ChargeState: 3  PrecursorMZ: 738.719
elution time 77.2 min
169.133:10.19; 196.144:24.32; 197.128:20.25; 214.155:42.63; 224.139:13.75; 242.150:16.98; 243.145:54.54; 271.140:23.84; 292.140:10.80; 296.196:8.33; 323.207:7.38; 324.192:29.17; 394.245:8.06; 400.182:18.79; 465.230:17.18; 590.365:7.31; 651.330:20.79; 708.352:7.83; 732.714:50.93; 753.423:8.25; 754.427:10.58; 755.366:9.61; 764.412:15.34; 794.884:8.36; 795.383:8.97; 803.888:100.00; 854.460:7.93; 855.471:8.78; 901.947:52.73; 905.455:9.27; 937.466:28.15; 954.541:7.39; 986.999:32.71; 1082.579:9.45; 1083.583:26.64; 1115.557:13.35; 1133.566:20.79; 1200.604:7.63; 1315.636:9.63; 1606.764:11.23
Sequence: QIVAPVPH(cam)DSYSVLSVSSSGK, good
Intensity explained: 67% | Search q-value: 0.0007 | Order not fixed by the main ion series: Q1-I2, P5-V6, S10-V13, S15-V16, S17-K21
Peak annotations:
465.23	y5
651.33	y7
764.41	y8
1200.60	y12
1315.64	y13
755.37	y14^2
1606.76	y15
803.89	y15^2
901.95	y17^2
937.47	y18^2
987.00	y19^2
242.15	b2
794.88	y15-H2O^2
224.14	b2-H2O
323.21	b3-H2O
324.19	b3-NH3
394.25	b4-H2O
590.37	b6-H2O
214.16	a2
732.71	prec-H2O^3
169.13	int PV-CO
197.13	int PV
292.14	int PH(cam)
795.38	y15-H2O^2 M+1

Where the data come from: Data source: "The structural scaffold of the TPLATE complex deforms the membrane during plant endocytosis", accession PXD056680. The biological material was derived from Arabidopsis thaliana. The peptides come from proteins digested with trypsin.